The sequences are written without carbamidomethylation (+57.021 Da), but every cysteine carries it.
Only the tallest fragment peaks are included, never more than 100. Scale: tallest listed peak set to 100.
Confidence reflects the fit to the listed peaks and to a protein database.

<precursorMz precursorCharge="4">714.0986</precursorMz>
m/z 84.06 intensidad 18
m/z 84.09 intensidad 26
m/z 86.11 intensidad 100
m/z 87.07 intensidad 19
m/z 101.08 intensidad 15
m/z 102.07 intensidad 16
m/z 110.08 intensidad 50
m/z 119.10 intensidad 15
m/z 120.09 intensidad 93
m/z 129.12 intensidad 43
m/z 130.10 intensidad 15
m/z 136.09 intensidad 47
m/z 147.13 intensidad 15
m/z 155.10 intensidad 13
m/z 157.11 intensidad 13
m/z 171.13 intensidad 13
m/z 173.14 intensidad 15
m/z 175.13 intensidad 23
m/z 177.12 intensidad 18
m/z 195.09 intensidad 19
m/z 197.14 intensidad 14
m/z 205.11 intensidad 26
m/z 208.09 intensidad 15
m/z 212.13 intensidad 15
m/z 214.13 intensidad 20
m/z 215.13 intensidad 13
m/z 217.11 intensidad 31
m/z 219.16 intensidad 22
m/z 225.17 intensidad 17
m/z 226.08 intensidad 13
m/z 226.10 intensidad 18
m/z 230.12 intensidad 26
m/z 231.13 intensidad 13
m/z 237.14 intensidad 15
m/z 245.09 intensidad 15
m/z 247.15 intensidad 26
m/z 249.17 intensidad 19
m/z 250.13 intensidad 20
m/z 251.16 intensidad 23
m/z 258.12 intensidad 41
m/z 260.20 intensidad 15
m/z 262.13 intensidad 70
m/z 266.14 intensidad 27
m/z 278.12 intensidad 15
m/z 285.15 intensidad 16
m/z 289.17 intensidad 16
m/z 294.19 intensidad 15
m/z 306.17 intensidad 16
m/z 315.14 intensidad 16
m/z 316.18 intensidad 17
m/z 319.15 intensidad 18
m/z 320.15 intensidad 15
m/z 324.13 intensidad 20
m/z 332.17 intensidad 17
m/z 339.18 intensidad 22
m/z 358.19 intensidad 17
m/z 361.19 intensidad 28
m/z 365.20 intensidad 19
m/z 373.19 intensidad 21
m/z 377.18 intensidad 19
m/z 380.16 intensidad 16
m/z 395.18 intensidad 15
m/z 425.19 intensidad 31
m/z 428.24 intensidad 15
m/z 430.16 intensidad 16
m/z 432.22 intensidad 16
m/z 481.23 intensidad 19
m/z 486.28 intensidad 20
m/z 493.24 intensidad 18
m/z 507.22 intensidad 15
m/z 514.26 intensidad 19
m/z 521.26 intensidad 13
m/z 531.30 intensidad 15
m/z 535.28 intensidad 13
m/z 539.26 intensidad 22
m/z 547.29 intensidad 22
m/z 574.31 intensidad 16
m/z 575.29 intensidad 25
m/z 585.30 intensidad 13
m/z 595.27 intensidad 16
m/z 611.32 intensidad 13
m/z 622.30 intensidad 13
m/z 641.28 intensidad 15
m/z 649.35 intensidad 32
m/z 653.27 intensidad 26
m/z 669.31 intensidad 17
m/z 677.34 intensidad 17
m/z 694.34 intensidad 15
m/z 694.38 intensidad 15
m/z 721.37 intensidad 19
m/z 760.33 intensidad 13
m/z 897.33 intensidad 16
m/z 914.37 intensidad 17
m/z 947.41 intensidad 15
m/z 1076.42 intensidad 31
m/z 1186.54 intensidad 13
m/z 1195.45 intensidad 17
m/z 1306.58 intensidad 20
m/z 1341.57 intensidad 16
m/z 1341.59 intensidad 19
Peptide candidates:
- IM[Oxidation]QAFGFSYEM[Oxidation]ELSTRPAKSIGDDK - 90%
Modified residues: oxidation on M2 and oxidation on M11
Elemental formula: C124H193N31O42S2
Theoretical neutral mass: 2852.3361 Da
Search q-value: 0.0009
From protein: Threonine--tRNA ligase (thrS, Q9ZMV3)
Position in protein: 383-407
Organism: Helicobacter pylori
Precursor neutral mass: 2852.365 Da
Stretches of unproven order: I1-E12, L13-S20, I21-G22
Peak assignments:
147.13	y(1)
262.13	y(2)
377.18	y(3)
547.29	y(5)
694.34	y(13)(2+)
129.12	y(1)-18
245.09	y(2)-17
361.19	a(3)
86.11	immonium L/I
120.09	immonium F
136.09	immonium Y

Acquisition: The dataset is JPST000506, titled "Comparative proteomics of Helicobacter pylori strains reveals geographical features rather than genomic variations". Sample conditions: organism: Helicobacter pylori. Proteins were proteolysed with trypsin. Fragments were measured at unit resolution, so match them within 0.5 m/z.